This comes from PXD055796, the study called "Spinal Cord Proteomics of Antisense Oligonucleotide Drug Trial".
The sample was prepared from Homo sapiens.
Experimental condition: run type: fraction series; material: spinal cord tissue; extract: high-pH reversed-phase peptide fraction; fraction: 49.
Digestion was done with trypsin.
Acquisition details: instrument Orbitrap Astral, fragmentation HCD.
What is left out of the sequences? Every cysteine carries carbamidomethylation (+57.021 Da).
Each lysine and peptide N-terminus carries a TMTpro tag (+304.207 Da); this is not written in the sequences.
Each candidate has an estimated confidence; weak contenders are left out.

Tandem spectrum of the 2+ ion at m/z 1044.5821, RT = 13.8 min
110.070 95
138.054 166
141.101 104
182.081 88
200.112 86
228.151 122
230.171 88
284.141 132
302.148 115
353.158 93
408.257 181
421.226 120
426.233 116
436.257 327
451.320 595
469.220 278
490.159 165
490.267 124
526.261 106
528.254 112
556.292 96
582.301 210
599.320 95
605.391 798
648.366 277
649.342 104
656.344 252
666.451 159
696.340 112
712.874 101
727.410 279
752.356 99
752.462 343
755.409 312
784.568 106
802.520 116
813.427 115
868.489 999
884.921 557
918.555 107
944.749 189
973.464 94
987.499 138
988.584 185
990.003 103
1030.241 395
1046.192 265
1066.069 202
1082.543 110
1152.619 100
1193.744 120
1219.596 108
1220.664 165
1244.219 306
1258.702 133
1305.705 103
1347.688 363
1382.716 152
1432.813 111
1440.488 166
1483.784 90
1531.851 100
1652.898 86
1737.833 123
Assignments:
451.320  y1 +K
605.391  y3 +PG
752.462  y4 +F
1220.664  y8
1432.813  y10 +VL
1652.898  y12 +YG
436.257  b1 +M
599.320  b2 +Y
656.344  b3 +G
755.409  b4 +V
868.489  b5 +L
1483.784  b10
408.257  a1
727.410  a4
302.148  int(FPG)
469.220  int(PWNA)
Suggested sequence: MYGVLPWNAFPGK
Confidence: very high, 99%
Next best: none close
Chemical formula: C88[13C]14H152N18[15N]4O22S; Share of listed intensity explained: 41%; Bonds covered: 8 of 12; Protein's organism: Homo sapiens; Order not shown by the fragments: P6-A9, P11-G12